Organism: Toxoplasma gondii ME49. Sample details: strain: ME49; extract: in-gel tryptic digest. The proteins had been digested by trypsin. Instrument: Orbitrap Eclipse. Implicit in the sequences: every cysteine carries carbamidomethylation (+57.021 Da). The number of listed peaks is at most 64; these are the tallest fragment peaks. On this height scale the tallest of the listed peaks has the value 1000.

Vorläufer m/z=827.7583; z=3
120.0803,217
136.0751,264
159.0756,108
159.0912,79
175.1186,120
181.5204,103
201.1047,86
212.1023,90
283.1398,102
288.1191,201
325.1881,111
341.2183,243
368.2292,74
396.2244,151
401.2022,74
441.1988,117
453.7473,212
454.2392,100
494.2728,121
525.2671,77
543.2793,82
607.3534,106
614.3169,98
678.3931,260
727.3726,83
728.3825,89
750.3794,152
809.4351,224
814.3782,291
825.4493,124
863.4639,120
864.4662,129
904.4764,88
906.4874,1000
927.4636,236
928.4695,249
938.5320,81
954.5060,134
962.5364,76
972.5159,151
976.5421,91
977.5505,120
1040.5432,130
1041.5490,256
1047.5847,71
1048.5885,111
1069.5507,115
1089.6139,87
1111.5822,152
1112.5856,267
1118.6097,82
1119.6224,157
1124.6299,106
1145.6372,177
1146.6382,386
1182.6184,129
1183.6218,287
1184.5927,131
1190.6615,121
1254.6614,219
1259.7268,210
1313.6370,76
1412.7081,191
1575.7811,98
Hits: {"FSLSLVHSTPVEDYPMALTAFR": "confident"}
Mods: none; Calculated mass: 2480.2410 Da; Error: +4.9 ppm; Share of listed intensity explained: 32%; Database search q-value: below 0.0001
Fragment ions:
* 175.12 = y1
* 494.27 = y4
* 607.35 = y5
* 678.39 = y6
* 809.44 = y7
* 906.49 = y8
* 453.75 = y8++
* 972.52 = b9
* 1412.71 = b13
* 1575.78 = b14
* 954.51 = b9-H2O
* 441.20 = PVED internal
* 120.08 = F immonium
* 136.08 = Y immonium